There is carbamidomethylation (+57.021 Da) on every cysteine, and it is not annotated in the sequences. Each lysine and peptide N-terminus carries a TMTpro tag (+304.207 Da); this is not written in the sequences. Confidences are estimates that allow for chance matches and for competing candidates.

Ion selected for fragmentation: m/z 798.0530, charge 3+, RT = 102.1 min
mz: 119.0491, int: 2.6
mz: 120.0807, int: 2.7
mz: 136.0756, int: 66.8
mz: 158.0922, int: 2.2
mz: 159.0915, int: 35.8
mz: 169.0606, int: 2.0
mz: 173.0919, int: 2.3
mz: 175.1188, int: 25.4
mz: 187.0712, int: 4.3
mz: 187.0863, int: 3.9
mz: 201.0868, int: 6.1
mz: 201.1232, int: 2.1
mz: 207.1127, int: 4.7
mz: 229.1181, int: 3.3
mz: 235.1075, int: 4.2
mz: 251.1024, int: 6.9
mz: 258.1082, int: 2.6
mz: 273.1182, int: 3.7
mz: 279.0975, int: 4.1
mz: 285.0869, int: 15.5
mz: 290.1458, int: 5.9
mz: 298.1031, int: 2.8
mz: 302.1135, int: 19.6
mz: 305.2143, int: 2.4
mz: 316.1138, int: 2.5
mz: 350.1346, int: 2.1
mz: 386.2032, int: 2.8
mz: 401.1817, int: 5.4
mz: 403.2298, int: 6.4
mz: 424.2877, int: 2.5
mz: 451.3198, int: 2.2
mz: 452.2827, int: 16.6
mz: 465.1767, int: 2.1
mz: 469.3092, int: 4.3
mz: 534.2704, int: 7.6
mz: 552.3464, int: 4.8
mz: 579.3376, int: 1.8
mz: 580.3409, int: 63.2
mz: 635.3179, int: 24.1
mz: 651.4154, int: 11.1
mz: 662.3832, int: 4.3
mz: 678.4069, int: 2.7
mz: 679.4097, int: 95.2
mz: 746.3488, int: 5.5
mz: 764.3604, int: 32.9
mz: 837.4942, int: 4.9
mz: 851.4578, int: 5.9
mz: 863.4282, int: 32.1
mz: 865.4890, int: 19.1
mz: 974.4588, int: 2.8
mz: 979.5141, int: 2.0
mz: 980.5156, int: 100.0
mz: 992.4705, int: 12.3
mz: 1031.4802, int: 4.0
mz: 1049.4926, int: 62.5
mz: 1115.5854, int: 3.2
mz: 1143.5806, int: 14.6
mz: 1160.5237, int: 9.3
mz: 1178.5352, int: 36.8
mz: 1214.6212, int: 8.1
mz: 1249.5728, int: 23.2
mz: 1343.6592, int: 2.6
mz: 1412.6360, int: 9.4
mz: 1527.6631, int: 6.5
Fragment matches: 175.1188 -> y1 +R | 290.1458 -> y2 +D | 403.2298 -> y3 +L | 534.2704 -> y4 +M | 635.3179 -> y5 +T | 764.3604 -> y6 +E | 863.4282 -> y7 +V | 992.4705 -> y8 +E | 1049.4926 -> y9 +G | 1178.5352 -> y10 +E | 1249.5728 -> y11 +A | 1412.6360 -> y12 +Y | 1527.6631 -> y13 +D | 452.2827 -> b1 +F | 580.3409 -> b2 +Q | 679.4097 -> b3 +V | 865.4890 -> b4 +W | 980.5156 -> b5 +D | 1143.5806 -> b6 +Y | 1214.6212 -> b7 +A | 1343.6592 -> b8 +E | 158.0922 -> y1-NH3 | 273.1182 -> y2-NH3 | 386.2032 -> y3-NH3 | 746.3488 -> y6-H2O | 974.4588 -> y8-H2O | 1031.4802 -> y9-H2O | 1160.5237 -> y10-H2O | 662.3832 -> b3-NH3 | 424.2877 -> a1 | 552.3464 -> a2 | 651.4154 -> a3 | 837.4942 -> a4 | 1115.5854 -> a6 | 169.0606 -> internal-EG-H2O | 173.0919 -> internal-AE-CO | 187.0712 -> internal-EG | 201.0868 -> internal-AE | 201.1232 -> internal-EV-CO | 207.1127 -> internal-YA-CO | 229.1181 -> internal-EV | 235.1075 -> internal-YA | 251.1024 -> internal-DY-CO | 258.1082 -> internal-AEG | 279.0975 -> internal-DY | 298.1031 -> internal-EGE-H2O | 302.1135 -> internal-WD | 316.1138 -> internal-EGE | 350.1346 -> internal-DYA | 401.1817 -> internal-VWD | 465.1767 -> internal-WDY | 120.0807 -> imm F | 136.0756 -> imm Y | 159.0915 -> imm W | 305.2143 -> whole tag
ID: FQVWDYAEGEVETMLDR
Confidence: almost certain
Molecular formula: C101[13C]7H159N23[15N]2O34S
Calculated monoisotopic mass: 2391.1378 Da
Precursor mass error: -0.2 ppm
Explained intensity: 95%
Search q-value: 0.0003
Protein's organism: Rattus norvegicus
Observed mass: 2391.137 Da
Order taken from the database: none

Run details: The sample is from Rattus norvegicus. The sample: material: hippocampus; time: young adult (8 weeks old at start); tmt mix: ethanol gavage and water gavage rats; fraction: 20. Protease used: trypsin. Acquisition was done on Q Exactive HF.